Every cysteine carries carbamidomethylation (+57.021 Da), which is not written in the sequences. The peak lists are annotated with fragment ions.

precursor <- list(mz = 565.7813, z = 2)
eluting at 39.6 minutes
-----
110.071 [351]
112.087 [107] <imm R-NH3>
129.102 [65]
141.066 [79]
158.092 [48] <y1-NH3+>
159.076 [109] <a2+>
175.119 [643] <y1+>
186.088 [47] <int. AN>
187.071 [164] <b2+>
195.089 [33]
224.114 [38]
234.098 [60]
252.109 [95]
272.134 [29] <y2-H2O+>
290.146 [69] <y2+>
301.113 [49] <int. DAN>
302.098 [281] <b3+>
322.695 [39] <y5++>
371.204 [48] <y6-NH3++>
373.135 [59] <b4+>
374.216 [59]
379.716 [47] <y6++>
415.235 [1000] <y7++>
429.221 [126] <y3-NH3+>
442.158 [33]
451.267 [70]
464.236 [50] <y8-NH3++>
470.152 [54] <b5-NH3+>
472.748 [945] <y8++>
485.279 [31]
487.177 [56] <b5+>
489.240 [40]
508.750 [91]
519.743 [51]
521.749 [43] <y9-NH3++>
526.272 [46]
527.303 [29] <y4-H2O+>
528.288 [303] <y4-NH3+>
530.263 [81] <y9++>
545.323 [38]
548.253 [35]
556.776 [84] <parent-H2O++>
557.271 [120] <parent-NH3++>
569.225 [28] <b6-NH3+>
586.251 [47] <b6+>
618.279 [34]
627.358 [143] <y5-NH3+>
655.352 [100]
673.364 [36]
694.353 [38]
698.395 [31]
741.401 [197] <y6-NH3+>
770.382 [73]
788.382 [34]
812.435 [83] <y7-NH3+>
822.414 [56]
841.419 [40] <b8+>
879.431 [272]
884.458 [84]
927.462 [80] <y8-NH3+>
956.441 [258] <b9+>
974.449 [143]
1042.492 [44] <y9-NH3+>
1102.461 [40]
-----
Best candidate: ADDANVVRDR 99%
PTMs: none
Formula: C44H75N17O18
Precursor mass error: +0.4 ppm
Bonds covered: 8 of 9
Measured neutral mass: 1129.548 Da
Residues the ladder does not order: V7-R8

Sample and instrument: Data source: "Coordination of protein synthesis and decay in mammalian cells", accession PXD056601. The biological material was derived from Mus musculus. Digestion enzyme: trypsin. These are HCD spectra acquired on Orbitrap Exploris 480.